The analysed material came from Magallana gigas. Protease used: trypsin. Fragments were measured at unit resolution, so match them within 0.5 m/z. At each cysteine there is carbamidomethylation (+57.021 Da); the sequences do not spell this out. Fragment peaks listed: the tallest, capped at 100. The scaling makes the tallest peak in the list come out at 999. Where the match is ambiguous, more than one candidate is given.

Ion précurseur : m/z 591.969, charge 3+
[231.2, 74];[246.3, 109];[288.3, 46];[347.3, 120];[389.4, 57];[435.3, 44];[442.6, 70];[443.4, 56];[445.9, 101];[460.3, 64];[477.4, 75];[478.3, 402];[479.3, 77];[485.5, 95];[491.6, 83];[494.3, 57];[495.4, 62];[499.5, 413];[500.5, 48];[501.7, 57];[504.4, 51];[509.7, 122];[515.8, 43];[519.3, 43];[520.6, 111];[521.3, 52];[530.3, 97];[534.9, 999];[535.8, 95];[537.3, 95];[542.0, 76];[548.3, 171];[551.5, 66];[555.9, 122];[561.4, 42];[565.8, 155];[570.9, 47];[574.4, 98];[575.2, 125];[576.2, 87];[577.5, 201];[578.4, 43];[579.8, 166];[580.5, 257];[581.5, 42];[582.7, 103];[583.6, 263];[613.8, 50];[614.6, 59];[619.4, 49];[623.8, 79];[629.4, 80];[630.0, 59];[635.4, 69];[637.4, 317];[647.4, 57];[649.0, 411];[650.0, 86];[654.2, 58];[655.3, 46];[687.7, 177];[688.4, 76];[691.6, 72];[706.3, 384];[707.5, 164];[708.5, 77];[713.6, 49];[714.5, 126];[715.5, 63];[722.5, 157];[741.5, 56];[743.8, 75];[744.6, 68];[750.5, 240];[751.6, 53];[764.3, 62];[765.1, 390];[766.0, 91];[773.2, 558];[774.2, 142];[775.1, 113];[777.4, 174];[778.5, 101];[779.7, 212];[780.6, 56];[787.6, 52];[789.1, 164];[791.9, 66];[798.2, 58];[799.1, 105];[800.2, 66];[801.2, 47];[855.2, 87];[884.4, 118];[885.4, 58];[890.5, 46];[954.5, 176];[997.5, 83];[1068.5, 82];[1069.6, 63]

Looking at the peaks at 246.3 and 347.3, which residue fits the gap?
Here the gap is 101.0, a match for threonine (T) with its residue mass of 101.0.

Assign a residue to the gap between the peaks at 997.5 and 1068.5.
The match is alanine (A): gap 71.0, residue mass 71.0.

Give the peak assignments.
246.3: y2+; 347.3: y3+; 478.3: y4+; 706.3: y6+; 777.4: y7+; 890.5: y8+; 445.9: y8++; 495.4: y9++; 884.4: b9+; 997.5: b10+; 499.5: b10++; 1068.5: b11+; 534.9: b11++; 649.0: b13++; 714.5: b14++; 765.1: b15++; 575.2: y5-H2O+; 688.4: y6-H2O+; 537.3: a6+; 479.3: y4+ isotope; 707.5: y6+ isotope; 778.5: y7+ isotope; 885.4: b9+ isotope; 1069.6: b11+ isotope

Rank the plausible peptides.
AADHIGGYVLALDMTAR
Conf.: 99%

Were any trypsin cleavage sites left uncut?
None were missed.

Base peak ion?
The signal at m/z 534.9 is annotated b11++: the first 11 residues (AADHIGGYVLA), charge 2+.

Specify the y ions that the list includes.
y2, y3, y4, y6, y7, y8 and y9.

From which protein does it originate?
Oxaloacetate tautomerase FAHD1, mitochondrial (CGI_10004852, K1PQ84), residues 86 to 102 (shared; other genes: 2).